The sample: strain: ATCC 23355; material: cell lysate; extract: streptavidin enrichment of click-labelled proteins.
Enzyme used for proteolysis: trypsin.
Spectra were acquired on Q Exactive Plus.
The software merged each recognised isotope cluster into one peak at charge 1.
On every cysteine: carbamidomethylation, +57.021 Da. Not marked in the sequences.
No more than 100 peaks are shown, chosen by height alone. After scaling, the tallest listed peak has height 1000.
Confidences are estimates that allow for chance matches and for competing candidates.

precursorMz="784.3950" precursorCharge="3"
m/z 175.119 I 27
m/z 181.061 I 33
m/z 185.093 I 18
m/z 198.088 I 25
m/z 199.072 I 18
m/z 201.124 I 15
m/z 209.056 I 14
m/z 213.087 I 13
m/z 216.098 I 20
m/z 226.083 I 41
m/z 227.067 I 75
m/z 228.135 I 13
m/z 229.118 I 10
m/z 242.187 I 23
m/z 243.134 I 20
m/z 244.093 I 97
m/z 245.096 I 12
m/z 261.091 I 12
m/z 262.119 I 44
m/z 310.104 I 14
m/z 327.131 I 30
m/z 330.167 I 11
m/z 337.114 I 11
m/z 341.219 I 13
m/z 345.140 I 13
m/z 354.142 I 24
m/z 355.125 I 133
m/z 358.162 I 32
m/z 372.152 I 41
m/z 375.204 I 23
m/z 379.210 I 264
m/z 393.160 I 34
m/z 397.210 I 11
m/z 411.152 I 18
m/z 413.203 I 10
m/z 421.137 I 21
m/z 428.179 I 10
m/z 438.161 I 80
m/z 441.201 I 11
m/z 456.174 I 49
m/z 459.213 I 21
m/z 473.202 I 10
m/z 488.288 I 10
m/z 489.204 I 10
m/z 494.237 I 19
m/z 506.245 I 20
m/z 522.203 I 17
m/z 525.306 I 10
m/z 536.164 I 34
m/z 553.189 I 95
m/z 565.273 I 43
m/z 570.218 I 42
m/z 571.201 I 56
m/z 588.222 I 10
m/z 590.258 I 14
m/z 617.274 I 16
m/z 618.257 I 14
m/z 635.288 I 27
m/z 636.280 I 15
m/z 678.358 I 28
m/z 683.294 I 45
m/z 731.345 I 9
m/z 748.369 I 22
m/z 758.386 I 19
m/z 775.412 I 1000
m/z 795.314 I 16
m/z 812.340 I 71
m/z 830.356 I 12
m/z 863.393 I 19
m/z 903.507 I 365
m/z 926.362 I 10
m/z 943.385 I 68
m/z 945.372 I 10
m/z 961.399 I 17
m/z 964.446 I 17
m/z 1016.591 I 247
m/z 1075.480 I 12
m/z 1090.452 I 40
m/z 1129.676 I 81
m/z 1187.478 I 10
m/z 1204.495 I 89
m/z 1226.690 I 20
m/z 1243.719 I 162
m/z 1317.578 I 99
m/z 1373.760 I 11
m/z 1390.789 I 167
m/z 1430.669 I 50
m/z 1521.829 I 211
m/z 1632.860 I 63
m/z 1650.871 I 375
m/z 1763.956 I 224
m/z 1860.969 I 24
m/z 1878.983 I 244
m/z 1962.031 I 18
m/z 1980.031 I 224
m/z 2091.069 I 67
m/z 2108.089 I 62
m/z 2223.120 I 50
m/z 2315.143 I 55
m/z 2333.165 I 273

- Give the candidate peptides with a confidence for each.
  QDQTDIEMFNLLKPIADGFR
Confidence in the match: near certain

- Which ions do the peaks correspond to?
  175.119 (y1), 201.124 (int(DI-CO)), 216.098 (a2), 226.083 (b2-H2O), 227.067 (b2-NH3), 228.135 (int(NL)), 229.118 (int(DI)), 242.187 (int(LK)), 243.134 (int(IE)), 244.093 (b2), 245.096 (b2 isotope), 261.091 (int(EM)), 262.119 (int(FN)), 327.131 (int(DQT-H2O)), 330.167 (int(TDI)), 341.219 (int(NLL)), 345.140 (int(DQT)), 354.142 (b3-H2O), 355.125 (b3-NH3), 358.162 (int(DIE)), 372.152 (b3), 375.204 (int(FNL)), 379.210 (y3), 393.160 (int(MFN)), 397.210 (int(PIAD)), 456.174 (b4-NH3), 459.213 (int(TDIE)), 473.202 (b4), 488.288 (int(FNLL)), 489.204 (int(DIEM)), 494.237 (y4), 506.245 (int(MFNL)), 522.203 (int(EMFN)), 565.273 (y5), 570.218 (b5-H2O), 571.201 (b5-NH3), 588.222 (b5), 678.358 (y6), 758.386 (y7-NH3), 775.412 (y7), 812.340 (b7-H2O), 830.356 (b7), 903.507 (y8), 943.385 (b8-H2O), 961.399 (b8), 1016.591 (y9), 1090.452 (b9-H2O), 1129.676 (y10), 1204.495 (b10-H2O), 1226.690 (y11-NH3), 1243.719 (y11), 1317.578 (b11-H2O), 1373.760 (y12-NH3), 1390.789 (y12), 1430.669 (b12-H2O), 1521.829 (y13), 1632.860 (y14-H2O), 1650.871 (y14), 1763.956 (y15), 1860.969 (y16-H2O), 1878.983 (y16), 1962.031 (y17-H2O), 1980.031 (y17), 2091.069 (y18-NH3), 2108.089 (y18), 2223.120 (y19)

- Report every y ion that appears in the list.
  y1, y3, y4, y5, y6, y7, y8, y9, y10, y11, y12, y13, y14, y15, y16, y17, y18 and y19.

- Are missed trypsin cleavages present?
  Count: 0.

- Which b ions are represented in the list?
  b2, b3, b4, b5, b7 and b8.